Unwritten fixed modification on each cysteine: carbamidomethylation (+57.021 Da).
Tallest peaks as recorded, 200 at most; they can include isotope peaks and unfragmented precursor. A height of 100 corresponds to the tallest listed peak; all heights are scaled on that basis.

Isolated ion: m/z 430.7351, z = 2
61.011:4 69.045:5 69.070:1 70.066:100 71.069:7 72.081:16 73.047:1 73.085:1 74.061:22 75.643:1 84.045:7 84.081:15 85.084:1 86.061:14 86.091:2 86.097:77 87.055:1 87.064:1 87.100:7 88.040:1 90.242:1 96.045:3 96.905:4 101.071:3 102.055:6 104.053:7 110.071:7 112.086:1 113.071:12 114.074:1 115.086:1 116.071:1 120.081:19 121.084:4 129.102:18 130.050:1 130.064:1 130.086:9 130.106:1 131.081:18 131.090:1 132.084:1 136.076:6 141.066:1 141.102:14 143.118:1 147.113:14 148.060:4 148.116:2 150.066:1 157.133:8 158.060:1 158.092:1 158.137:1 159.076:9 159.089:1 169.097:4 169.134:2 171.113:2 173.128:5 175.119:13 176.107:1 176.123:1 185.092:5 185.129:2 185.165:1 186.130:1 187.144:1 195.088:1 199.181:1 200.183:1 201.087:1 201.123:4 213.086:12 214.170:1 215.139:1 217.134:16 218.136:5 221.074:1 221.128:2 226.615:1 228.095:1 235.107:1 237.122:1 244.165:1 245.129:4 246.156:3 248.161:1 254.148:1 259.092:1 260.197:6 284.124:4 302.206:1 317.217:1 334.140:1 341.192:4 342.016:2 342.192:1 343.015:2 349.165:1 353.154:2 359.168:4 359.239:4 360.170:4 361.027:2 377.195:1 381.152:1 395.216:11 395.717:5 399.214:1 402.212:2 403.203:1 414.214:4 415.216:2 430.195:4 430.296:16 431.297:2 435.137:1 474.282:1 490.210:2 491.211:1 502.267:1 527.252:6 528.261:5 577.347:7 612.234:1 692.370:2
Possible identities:
1) APDFALAR [high]
Mods: none
Molecular formula: C39H61N11O11
Precursor mass error: +0.5 ppm
Intensity explained: 46%
Backbone bonds with an ion: 6 of 7
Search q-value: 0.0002
Order not fixed by the main ion series: F4-A5
Ions assigned: 70.066 is imm. P, 71.069 is imm. P isotope, 86.097 is imm. L/I, 87.100 is imm. L/I isotope, 88.040 is imm. D, 112.086 is imm. R-NH3, 120.081 is imm. F, 121.084 is imm. F isotope, 141.102 is a2, 157.133 is internal-AL-CO, 158.092 is y1-NH3, 158.137 is internal-AL-CO isotope, 169.097 is b2, 175.119 is y1, 176.123 is y1 isotope, 185.092 is internal-PD-CO, 185.129 is internal-AL, 213.086 is internal-PD, 246.156 is y2, 284.124 is b3, 334.140 is internal-DFA, 359.239 is y3, 395.216 is y7++, 395.717 is y7++ isotope, 577.347 is y5, 692.370 is y6

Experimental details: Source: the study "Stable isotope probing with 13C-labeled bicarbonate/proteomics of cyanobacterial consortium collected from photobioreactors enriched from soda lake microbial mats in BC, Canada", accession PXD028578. Sample conditions: organism: cyanobacterial consortium (Candidatus Phormidium alkaliphilum with heterotrophic bacteria); material: cell pellet; treatment: 13C-bicarbonate (2% 13C); setting: stirred photobioreactor, 16:8 h light:dark. The digest was prepared with trypsin. Acquired on Q Exactive with HCD.